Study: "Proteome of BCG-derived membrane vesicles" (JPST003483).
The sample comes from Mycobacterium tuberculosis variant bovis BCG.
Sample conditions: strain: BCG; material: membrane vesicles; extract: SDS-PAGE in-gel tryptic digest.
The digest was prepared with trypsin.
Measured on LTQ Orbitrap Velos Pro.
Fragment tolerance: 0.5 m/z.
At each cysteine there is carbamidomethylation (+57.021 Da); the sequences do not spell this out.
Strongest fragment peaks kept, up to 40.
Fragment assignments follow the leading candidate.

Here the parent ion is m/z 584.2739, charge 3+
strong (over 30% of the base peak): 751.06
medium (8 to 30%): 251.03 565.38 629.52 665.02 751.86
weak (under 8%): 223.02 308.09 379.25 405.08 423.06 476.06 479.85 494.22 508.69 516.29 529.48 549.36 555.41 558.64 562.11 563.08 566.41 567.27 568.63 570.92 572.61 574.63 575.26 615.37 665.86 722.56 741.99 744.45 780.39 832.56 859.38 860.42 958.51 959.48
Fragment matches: 379.25 is y3, 516.29 is y4, 615.37 is y5, 744.45 is y6, 859.38 is y7, 958.51 is y8, 479.85 is y8^2+, 529.48 is y9^2+, 629.52 is y11^2+, 665.02 is y12^2+, 722.56 is y13^2+, 751.06 is y14^2+, 832.56 is y15^2+, 251.03 is b2, 308.09 is b3, 423.06 is b4, 494.22 is b5, 741.99 is y14-H2O^2+, 575.26 is b6-H2O, 223.02 is a2, 860.42 is y7 isotope, 959.48 is y8 isotope
Suggested sequence: SM(+31.99)GDAVTVVDEVHGFR (0.90)
Chemical formula: C73H115N21O27S
Matched intensity: 74%
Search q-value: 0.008
From protein: Dye-decolorizing peroxidase (dyp, I6Y4U9)
Position in protein: 122-137
Observed mass: 1749.800 Da